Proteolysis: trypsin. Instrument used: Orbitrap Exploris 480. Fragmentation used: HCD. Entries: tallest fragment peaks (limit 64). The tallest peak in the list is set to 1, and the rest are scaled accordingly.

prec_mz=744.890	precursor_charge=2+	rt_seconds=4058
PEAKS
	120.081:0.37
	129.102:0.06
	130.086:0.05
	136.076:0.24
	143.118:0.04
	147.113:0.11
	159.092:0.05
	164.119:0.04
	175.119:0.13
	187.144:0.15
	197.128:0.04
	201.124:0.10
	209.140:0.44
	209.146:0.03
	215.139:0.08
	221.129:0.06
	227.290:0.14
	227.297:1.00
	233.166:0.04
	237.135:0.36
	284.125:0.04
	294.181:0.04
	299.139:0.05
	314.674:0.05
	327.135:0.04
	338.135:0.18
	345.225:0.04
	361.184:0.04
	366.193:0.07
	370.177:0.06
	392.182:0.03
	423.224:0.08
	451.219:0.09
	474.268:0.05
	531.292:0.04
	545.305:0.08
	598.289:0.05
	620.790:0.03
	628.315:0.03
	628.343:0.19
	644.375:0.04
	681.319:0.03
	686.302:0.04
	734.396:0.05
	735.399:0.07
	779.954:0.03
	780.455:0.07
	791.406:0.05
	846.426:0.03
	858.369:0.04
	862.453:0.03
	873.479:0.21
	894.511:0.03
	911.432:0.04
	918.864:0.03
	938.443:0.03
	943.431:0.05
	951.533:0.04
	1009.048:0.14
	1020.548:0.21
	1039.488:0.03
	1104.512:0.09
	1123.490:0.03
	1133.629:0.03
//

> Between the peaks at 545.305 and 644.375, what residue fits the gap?
The gap is 99.070, which matches valine (V), residue mass 99.068.

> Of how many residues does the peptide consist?
The peptide is 13 residues long.

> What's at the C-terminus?
The residue is arginine (R).

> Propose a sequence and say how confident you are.
EPELFQTVAEGLR
Estimated probability: 99%
Runners-up: -

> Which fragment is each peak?
immonium F: 120.081
y1: 175.119
b3-H2O: 338.135
y3: 345.225
b4-H2O: 451.219
y4: 474.268
y5: 545.305
b5-H2O: 598.289
y6: 644.375
y8: 873.479
y9: 1020.548
y10: 1133.629

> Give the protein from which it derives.
EH domain-containing protein 1 (EHD1, Q9H4M9), residues 14 to 26.

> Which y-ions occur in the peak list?
y1, y3, y4, y5, y6, y8, y9 and y10.

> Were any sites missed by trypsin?
No missed sites.

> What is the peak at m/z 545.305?
It is y5 at m/z 545.305: the last 5 residues (AEGLR), charge 1+.